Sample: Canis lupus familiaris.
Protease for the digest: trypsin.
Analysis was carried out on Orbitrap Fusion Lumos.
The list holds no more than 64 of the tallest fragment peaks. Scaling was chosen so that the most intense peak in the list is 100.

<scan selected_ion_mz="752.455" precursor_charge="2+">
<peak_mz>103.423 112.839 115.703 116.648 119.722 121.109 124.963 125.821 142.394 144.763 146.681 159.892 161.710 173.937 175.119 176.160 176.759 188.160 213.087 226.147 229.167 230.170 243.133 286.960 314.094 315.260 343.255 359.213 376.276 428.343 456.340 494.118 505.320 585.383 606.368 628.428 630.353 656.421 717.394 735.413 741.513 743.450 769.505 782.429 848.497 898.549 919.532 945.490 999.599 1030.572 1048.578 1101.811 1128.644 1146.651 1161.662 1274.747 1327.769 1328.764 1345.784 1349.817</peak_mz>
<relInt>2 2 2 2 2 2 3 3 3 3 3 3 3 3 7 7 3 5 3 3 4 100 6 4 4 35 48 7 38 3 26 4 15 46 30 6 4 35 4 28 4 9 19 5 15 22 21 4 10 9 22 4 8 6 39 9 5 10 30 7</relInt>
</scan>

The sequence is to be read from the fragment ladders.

A neutral mass of 1502.895 Da follows from the precursor at m/z 752.455 with charge 2+.

The y series goes from the C-terminus, and its starting value is water plus a proton (19.018):
y1 376.276: +357.258 = K(+229.16)
y2 505.320: +129.044 = E
y3 606.368: +101.048 = T
y4 735.413: +129.045 = E
y5 848.497: +113.084 = L/I
y6 919.532: +71.035 = A
y7 1048.578: +129.046 = E
y8 1161.662: +113.084 = L/I
From the end of the y ladder to the whole peptide (MH+): 342.24 = L/I with the terminal +229.16

We read the b series from the N-terminus, starting from a proton (1.007):
b1 343.255: +342.248 = L/I with the terminal +229.16
b2 456.340: +113.085 = L/I
b3 585.383: +129.043 = E
b4 656.421: +71.038 = A
b5 769.505: +113.084 = L/I
b6 898.549: +129.044 = E
b7 999.599: +101.050 = T
b8 1128.644: +129.045 = E
Mass difference, last b ion to MH+ minus H2O: 357.25 = K(+229.16)

Peptide match [TMT6plex]-ILEALETEK[TMT6plex]; calc. mass 1502.896 Da. The ladders do not distinguish L from I.

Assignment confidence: 99%
Labelled peaks:
376.276: y1
505.320: y2
606.368: y3
735.413: y4
848.497: y5
919.532: y6
1048.578: y7
1161.662: y8
343.255: b1
456.340: b2
585.383: b3
656.421: b4
769.505: b5
898.549: b6
999.599: b7
1128.644: b8
717.394: y4-H2O
1030.572: y7-H2O
315.260: a1
428.343: a2
628.428: a4
741.513: a5
743.450: precursor-H2O 2+
243.133: int. LE
230.170: tag ion